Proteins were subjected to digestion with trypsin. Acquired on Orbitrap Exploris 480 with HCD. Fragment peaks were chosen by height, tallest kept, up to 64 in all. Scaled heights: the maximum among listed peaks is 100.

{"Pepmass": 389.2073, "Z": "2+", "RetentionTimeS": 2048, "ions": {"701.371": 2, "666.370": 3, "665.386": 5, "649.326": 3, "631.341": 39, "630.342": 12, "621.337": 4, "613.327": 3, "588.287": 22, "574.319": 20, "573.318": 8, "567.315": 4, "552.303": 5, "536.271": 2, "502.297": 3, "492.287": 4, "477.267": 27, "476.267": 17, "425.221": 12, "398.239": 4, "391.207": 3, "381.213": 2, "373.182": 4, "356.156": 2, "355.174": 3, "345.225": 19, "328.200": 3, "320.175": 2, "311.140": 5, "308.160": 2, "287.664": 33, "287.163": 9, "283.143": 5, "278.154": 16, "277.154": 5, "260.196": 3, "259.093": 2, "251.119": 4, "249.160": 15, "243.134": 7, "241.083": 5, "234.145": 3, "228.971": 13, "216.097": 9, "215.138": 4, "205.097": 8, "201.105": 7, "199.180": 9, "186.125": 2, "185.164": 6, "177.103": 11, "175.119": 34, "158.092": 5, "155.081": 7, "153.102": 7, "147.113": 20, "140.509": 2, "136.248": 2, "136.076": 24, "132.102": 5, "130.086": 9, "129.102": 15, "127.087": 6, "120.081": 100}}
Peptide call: FGPMGIR
P(correct): 95%
Modified residues: none
Elemental formula: C35H56N10O8S
Precursor mass error: -0.4 ppm
Matched intensity: 35%
Observed mass: 776.400 Da
Interpreted peaks:
* 120.081 = imm F
* 158.092 = y1-NH3
* 175.119 = y1
* 177.103 = a2
* 205.097 = b2
* 287.163 = y5++
* 328.200 = y3-NH3
* 345.225 = y3
* 476.267 = y4
* 573.318 = y5
* 630.342 = y6